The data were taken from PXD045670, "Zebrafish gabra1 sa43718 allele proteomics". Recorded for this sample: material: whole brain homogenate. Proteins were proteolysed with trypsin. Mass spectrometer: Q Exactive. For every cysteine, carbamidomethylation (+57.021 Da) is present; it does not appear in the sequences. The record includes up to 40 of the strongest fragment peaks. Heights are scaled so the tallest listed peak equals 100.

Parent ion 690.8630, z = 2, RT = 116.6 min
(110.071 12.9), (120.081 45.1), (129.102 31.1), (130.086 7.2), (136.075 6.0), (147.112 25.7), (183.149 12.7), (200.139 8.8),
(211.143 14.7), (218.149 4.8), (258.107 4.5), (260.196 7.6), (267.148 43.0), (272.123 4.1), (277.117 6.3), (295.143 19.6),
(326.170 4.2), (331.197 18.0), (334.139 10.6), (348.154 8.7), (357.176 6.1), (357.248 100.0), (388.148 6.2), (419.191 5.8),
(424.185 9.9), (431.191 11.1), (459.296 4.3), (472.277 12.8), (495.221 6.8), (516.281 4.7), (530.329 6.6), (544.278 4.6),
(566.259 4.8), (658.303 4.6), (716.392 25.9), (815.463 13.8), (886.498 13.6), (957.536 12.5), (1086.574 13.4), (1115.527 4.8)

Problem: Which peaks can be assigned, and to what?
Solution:
147.112,y1
331.197,y3
459.296,y4
530.329,y5
716.392,y7
815.463,y8
886.498,y9
957.536,y10
1086.574,y11
295.143,b2
424.185,b3
495.221,b4
566.259,b5
129.102,y1-H2O
130.086,y1-NH3
267.148,a2
200.139,int AK
258.107,int GEA
272.123,int EAA
277.117,int FE
348.154,int FEA
357.176,int AVGE
419.191,int FEAA
120.081,imm. F

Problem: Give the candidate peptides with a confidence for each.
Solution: FFEAAVGEAKPSK
Confidence: 99%

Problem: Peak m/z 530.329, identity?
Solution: The peak at m/z 530.329 comes from y5, that is, the last 5 residues (AKPSK), charge 1+.

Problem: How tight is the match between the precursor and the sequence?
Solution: We calculate m/z 690.8615, so the error is +2.1 ppm.

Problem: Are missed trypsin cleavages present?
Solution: Missed sites: 0.

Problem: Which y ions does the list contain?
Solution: y1, y3, y4, y5, y7, y8, y9, y10 and y11.